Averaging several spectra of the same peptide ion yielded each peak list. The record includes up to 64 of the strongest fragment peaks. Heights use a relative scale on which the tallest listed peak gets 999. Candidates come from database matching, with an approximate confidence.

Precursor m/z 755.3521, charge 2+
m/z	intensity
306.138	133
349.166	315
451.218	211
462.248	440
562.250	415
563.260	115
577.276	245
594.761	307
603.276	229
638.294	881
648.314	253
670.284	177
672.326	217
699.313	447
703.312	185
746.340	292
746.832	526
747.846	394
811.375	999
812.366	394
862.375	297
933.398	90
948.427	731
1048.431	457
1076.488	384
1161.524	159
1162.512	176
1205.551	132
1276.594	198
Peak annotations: 811.375 (y7), 638.294 (y11++), 948.427 (y8), 746.832 (precursor-NH3++), 1048.431 (b9), 699.313 (b6), 462.248 (y4), 562.250 (b5), 812.366 (y7 isotope), 1076.488 (y9), 349.166 (y3), 862.375 (b7), 746.340 (precursor-H2O++), 648.314 (y6), 577.276 (y5), 703.312 (y12-NH3++), 1162.512 (b10 isotope), 1161.524 (b10), 306.138 (b3), 563.260 (b5 isotope), 933.398 (b8)
Best match: SFAQQHYADLSDK
Confidence: very high, 99%
Not ruled out: none in contention
Mods: none

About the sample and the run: The biological material was derived from Zea mays. The data were collected using CID fragmentation.